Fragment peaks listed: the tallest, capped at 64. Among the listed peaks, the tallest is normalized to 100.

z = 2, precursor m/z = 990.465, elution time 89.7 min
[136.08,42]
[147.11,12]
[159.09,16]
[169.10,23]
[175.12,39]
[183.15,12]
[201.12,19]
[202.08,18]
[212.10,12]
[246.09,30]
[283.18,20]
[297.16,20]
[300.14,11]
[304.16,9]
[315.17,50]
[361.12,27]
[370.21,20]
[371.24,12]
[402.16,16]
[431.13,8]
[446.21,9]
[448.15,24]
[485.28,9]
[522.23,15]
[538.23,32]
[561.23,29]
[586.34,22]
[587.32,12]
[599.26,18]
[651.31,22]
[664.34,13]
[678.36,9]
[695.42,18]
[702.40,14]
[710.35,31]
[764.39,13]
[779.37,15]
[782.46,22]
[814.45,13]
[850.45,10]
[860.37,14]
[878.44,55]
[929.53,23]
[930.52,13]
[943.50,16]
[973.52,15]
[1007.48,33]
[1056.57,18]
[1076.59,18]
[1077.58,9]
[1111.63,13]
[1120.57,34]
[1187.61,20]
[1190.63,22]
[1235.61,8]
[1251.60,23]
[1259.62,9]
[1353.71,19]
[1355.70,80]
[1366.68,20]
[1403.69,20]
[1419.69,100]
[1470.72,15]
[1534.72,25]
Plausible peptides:
- LSNMDPAMLENLLSM[Oxidation]ER [high, 99%]
Chemical formula: C81H138N22O29S3
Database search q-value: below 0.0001
From protein: Kinesin-like protein KIF22 (Kif22, Q3V300)
Precursor neutral mass: 1978.915 Da
Peak assignments: 175.12 is y1, 304.16 is y2, 538.23 is y4, 651.31 is y5, 764.39 is y6, 878.44 is y7, 1007.48 is y8, 1120.57 is y9, 1251.60 is y10, 1419.69 is y12, 710.35 is y12++, 1534.72 is y13, 201.12 is b2, 315.17 is b3, 446.21 is b4, 561.23 is b5, 860.37 is b8, 1056.57 is y9-CH4SO, 1187.61 is y10-CH4SO, 1355.70 is y12-CH4SO, 1470.72 is y13-CH4SO, 297.16 is b3-H2O, 169.10 is internal PA, 202.08 is internal SN, 246.09 is internal NM, 300.14 is internal PAM, 361.12 is internal NMD, 448.15 is internal SNMD

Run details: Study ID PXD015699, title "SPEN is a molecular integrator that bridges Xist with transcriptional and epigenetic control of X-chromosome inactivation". Organism: Mus musculus. Recorded for this sample: material: nuclear extract; extract: GFP-trap immunoprecipitate. Proteins were proteolysed with trypsin. The fragmentation method was HCD, and the measurements were made on Q Exactive HF-X.